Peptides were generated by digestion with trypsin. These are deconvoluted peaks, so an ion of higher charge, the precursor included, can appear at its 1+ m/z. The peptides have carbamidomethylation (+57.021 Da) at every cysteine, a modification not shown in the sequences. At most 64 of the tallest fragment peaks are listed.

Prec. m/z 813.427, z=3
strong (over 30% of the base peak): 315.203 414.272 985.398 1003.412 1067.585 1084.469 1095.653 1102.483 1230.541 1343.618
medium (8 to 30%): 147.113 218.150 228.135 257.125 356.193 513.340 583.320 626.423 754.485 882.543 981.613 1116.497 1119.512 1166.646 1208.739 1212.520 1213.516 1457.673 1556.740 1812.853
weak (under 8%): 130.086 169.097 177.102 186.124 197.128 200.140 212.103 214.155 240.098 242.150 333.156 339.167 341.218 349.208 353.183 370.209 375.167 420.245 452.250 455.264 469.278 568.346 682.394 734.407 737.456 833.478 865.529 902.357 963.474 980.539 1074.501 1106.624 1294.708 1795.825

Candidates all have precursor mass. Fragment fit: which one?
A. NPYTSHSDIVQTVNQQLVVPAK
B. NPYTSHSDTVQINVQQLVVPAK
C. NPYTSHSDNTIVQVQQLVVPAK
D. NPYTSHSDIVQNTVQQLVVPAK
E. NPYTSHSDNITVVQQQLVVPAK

The answer is B. The counts of b and y ions that match are 16 for A, 22 for B, 18 for C, 16 for D and 16 for E.

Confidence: 99%
Ions assigned: {"130.086": "y1-NH3", "147.113": "y1", "169.097": "PA internal", "197.128": "VP internal", "200.140": "y2-H2O", "212.103": "b2", "214.155": "QI-CO internal", "218.150": "y2", "228.135": "VQ internal", "242.150": "QI internal", "257.125": "QQ internal", "315.203": "y3", "341.218": "VQI internal", "356.193": "QIN internal", "370.209": "QQL internal", "375.167": "b3", "414.272": "y4", "455.264": "VQIN internal", "469.278": "VQQL internal", "513.340": "y5", "626.423": "y6", "737.456": "y7-NH3", "754.485": "y7", "882.543": "y8", "902.357": "b8", "963.474": "b17^2+", "981.613": "y9", "985.398": "b9-H2O", "1003.412": "b9", "1084.469": "b10-H2O", "1095.653": "y10", "1102.483": "b10", "1208.739": "y11", "1212.520": "b11-H2O", "1213.516": "b11-NH3", "1230.541": "b11", "1343.618": "b12", "1457.673": "b13", "1556.740": "b14", "1795.825": "b16-NH3", "1812.853": "b16"}